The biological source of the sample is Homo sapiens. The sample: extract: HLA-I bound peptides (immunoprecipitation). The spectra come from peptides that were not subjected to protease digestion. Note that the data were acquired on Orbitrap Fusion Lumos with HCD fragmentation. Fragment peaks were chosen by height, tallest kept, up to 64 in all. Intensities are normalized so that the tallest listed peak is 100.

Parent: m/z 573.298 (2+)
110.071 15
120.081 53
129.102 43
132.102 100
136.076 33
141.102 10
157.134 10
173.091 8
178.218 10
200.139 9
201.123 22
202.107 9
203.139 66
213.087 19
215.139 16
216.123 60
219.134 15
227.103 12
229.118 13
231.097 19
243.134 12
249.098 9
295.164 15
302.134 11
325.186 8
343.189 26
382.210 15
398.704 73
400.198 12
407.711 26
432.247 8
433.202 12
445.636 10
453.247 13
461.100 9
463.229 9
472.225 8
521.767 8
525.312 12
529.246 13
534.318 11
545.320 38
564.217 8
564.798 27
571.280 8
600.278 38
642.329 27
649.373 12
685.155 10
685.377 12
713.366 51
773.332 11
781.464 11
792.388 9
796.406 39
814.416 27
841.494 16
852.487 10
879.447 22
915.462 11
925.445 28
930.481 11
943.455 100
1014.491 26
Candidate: APGVQM[+15.9949]ITEAL
Probability correct: 0.99
Not ruled out: -
Chemical formula: C49H84N12O17S | Calculated monoisotopic mass: 1144.5798 Da | Share of listed intensity explained: 41% | Protein match: Mediator of RNA polymerase II transcription subunit 15 (MED15, Q96RN5) | Protein's organism: Homo sapiens | Order not fixed by the main ion series: A1-V4
Assignments: 132.102: y1, 141.102: a2, 203.139: y2, 302.134: internal TEA, 325.186: b4, 382.210: internal PGVQ, 453.247: b5, 529.246: internal PGVQM[+15.9949], 600.278: b6, 642.329: internal PGVQM[+15.9949]I, 713.366: b7, 796.406: b8-H2O, 814.416: b8, 915.462: a9, 925.445: b9-H2O, 943.455: b9, 1014.491: b10